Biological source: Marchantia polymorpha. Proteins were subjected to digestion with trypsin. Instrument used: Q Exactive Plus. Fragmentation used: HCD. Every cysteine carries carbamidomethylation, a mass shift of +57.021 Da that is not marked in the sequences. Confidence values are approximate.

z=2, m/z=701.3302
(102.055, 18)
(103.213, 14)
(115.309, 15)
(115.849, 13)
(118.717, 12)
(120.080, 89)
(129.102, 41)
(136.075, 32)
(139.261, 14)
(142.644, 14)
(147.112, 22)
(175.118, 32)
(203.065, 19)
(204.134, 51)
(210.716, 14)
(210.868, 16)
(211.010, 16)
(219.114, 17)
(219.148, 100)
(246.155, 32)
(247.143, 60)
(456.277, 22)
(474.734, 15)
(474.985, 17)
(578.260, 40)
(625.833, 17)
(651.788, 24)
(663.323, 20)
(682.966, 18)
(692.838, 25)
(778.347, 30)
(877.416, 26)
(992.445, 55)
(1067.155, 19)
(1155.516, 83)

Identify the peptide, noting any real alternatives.
VFYDVDTDKDGK
Confidence: 99%
Close rivals: none found

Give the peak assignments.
[(120.080, "immonium F"), (129.102, "y(1)-H2O+"), (136.075, "immonium Y"), (147.112, "y(1)+"), (204.134, "y(2)+"), (219.148, "a(2)+"), (247.143, "b(2)+"), (578.260, "y(10)++"), (651.788, "y(11)++"), (663.323, "y(6)+"), (778.347, "y(7)+"), (877.416, "y(8)+"), (992.445, "y(9)+"), (1155.516, "y(10)+")]

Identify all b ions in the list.
b2.

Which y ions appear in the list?
y1, y2, y6, y7, y8, y9, y10 and y11.